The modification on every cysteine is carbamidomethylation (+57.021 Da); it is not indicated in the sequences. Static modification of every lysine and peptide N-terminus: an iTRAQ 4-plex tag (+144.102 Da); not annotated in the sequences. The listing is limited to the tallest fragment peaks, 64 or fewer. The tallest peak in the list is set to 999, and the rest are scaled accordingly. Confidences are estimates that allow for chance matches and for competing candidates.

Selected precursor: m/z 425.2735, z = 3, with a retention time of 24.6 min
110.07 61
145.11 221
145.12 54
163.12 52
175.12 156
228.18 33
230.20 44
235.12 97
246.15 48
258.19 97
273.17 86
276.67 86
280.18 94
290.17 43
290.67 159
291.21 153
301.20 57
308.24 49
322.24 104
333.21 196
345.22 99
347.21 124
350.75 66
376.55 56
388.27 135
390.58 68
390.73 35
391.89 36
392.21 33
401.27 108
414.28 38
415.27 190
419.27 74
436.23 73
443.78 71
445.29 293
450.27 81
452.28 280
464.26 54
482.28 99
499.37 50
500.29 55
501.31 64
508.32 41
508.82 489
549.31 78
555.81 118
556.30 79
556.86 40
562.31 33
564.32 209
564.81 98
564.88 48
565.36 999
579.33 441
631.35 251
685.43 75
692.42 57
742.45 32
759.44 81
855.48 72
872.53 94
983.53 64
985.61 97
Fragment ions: 291.21 y1 +K, 388.27 y2 +P, 445.29 y3 +G, 631.35 y5 +GE, 452.28 y6(2+) +K, 508.82 y7(2+) +L, 258.19 b1 +L, 322.24 b3(2+) +LK, 350.75 b4(2+) +G, 415.27 b5(2+) +E, 443.78 b6(2+) +G, 230.20 a1, 419.27 parent-18(3+), 145.11 cleaved tag
Interpretation: LLKGEGPK (near certain)
Formula: C50[13C]9H104N13[15N]3O14 | Theoretical neutral mass: 1272.8131 Da | Precursor mass error: -11.3 ppm | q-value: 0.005 | From protein: Cellular retinoic acid-binding protein 2 (CRABP2, P29373) | Precursor neutral mass: 1272.799 Da | Residues the ladder does not order: none

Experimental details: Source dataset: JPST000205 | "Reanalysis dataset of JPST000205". The sample derives from Homo sapiens. Sample conditions: strain: HCT116; material: cells; health: colorectal cancer; itraq mix: metastatic clone (116, 117) vs non-metastatic parent clone (114, 115). For digestion, trypsin was used. Measured on LTQ Orbitrap Velos.